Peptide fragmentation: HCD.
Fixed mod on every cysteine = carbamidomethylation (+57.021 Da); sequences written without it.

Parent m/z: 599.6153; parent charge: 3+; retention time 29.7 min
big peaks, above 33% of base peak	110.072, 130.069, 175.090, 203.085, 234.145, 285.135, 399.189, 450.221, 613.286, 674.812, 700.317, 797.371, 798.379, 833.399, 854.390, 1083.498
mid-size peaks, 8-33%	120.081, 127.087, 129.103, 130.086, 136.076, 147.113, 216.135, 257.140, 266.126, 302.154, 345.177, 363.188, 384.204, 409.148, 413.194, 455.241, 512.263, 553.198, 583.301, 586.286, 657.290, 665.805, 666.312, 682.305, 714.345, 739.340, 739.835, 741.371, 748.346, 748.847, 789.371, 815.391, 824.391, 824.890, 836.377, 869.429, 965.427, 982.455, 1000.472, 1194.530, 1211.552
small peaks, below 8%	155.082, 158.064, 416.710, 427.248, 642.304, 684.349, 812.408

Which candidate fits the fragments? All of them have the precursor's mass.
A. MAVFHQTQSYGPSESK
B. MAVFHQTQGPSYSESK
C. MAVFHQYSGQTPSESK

Option B, MAVFHQTQGPSYSESK. b and y ions matched in the spectrum: 16 for A, 21 for B and 13 for C.

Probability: 99%
Annotated peaks: {"854.390": "y8", "175.090": "a2", "203.085": "b2", "797.371": "y7", "234.145": "y2", "833.399": "y15 2+", "700.317": "y6", "450.221": "y4", "674.812": "y12 2+", "110.072": "immonium H", "399.189": "y7 2+", "285.135": "int(FH)", "1083.498": "y10", "613.286": "y5", "384.204": "int(VFH)", "965.427": "y9-NH3", "266.126": "int(HQ)", "748.847": "y13 2+ M+1", "748.346": "y13 2+", "1211.552": "y11", "1194.530": "y11-NH3", "824.890": "y15-NH3 2+", "129.103": "y1-H2O", "789.371": "y14-NH3 2+", "413.194": "int(FHQ)", "302.154": "b3", "512.263": "int(VFHQ)", "147.113": "y1", "815.391": "b7", "714.345": "b6", "257.140": "int(FH-CO)", "1000.472": "b9", "136.076": "immonium Y", "127.087": "int(GP-CO)", "455.241": "int(AVFH)", "982.455": "y9", "216.135": "y2-H2O", "739.835": "y13-NH3 2+", "345.177": "y3-H2O", "836.377": "y8-H2O", "120.081": "immonium F", "665.805": "b12-NH3 2+", "363.188": "y3", "739.340": "y13-H2O 2+", "586.286": "b5", "824.391": "y15-H2O 2+", "130.086": "y1-NH3", "682.305": "y6-H2O", "155.082": "int(GP)"}